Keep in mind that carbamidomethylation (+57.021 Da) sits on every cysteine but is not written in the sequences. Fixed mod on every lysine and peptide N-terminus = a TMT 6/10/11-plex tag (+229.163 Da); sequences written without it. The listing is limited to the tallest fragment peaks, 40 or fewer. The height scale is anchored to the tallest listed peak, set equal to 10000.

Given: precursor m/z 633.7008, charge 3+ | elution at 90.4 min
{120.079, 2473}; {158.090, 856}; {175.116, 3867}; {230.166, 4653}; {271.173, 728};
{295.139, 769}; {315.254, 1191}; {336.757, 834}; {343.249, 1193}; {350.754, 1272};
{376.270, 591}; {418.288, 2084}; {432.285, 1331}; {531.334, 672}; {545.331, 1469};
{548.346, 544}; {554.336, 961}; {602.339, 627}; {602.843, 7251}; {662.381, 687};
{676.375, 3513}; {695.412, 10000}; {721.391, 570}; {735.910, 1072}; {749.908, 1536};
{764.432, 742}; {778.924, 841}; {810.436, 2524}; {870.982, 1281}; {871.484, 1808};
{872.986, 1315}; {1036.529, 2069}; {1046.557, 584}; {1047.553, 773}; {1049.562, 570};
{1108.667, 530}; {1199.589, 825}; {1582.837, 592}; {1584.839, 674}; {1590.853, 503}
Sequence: IKYPEN[Deamidated]FFLLR [99%]
Modifications: deamidation on N6
Molecular formula: C87[13C]8H145N17[15N]2O21
Calculated mass: 1898.1072 Da
Precursor mass error: -14.0 ppm
Backbone bonds with an ion: 8 of 10
Precursor neutral mass: 1898.081 Da
Stretches of unproven order: P4-E5
Interpreted peaks: 175.116 y1, 548.346 y4, 695.412 y5, 810.436 y6, 1036.529 y8, 1199.589 y9, 778.924 y10^2+, 343.249 b1, 350.754 b2^2+, 432.285 b3^2+, 545.331 b5^2+, 602.843 b6^2+, 676.375 b7^2+, 749.908 b8^2+, 158.090 y1-NH3, 271.173 y2-NH3, 315.254 a1, 295.139 int. FF, 120.079 immonium F, 230.166 whole tag

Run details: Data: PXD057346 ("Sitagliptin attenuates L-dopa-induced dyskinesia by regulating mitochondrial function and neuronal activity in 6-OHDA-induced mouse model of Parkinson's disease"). The analysed material came from Mus musculus. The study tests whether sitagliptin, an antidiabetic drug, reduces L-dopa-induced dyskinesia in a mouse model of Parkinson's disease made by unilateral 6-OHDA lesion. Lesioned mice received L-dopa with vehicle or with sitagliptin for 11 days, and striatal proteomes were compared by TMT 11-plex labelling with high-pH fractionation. Digestion protease: trypsin. For these measurements the instrument was Orbitrap Exploris 240 and fragmentation was done by HCD.